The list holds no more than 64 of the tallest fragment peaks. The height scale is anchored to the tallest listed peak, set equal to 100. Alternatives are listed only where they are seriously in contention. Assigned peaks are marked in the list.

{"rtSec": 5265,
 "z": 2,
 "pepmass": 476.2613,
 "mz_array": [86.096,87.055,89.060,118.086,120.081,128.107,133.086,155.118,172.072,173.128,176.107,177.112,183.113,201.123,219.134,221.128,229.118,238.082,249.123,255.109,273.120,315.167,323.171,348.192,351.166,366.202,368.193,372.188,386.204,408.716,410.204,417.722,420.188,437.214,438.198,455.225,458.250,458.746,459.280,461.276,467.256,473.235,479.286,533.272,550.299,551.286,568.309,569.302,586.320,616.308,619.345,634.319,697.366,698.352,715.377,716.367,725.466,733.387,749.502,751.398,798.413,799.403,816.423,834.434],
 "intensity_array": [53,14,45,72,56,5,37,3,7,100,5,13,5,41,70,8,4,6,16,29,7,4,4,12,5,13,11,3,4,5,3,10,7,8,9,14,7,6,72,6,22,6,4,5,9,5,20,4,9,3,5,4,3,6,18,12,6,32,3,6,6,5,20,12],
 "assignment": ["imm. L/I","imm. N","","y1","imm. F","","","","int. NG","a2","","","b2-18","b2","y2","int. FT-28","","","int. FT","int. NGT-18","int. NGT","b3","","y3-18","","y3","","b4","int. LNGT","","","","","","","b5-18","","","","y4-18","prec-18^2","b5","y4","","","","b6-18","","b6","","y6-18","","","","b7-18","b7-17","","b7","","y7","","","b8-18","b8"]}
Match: SLNGTIFTV (confidence 0.99)
Mods: none
Molecular formula: C43H70N10O14
Mass error: +0.8 ppm
Backbone bonds with an ion: 7 of 8
Source protein: Bromodomain and PHD finger-containing protein 3 (BRPF3, Q9ULD4)
Protein positions: 369-377
Order not shown by the fragments: S1-L2

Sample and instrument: Taxon: Homo sapiens. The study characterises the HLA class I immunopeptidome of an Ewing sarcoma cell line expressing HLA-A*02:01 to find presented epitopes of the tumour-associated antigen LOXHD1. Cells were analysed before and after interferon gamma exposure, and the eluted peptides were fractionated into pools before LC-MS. Sample conditions: run type: fraction series; strain: SK-N-MC expressing HLA-A*02:01; material: cells; health: Ewing sarcoma; treatment: interferon gamma; dose: 100 IU/mL; time: 24 h; extract: HLA class I peptides (bb7.2 immunoprecipitation); fraction: 6. Keep in mind that nobody digested this sample with a protease before measuring it. Acquired on Orbitrap Fusion with HCD.